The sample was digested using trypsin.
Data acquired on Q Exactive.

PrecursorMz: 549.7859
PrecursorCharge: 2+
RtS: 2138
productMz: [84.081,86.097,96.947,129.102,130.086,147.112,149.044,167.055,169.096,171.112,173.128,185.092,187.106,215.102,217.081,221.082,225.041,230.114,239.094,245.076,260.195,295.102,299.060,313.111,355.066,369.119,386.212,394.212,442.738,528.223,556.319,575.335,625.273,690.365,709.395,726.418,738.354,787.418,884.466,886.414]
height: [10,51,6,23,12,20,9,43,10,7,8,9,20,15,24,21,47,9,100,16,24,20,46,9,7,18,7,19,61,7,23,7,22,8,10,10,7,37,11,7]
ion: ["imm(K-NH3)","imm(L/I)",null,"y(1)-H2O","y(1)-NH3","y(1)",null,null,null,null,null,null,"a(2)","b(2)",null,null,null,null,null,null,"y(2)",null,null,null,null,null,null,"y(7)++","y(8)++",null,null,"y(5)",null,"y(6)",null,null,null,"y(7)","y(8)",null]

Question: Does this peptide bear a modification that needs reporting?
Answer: The answer is no.

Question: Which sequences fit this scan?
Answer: VDPPDSVEIK [high]

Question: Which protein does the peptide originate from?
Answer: Rieske domain-containing protein (NITMOv2_1647, A0A088N9K0), residues 122 to 131.

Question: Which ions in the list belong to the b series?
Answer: b2.

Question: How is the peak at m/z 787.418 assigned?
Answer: The signal at m/z 787.418 corresponds to y(7), namely the last 7 residues (PDSVEIK), charge 1+.

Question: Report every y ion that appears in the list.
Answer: y1, y2, y5, y6, y7 and y8.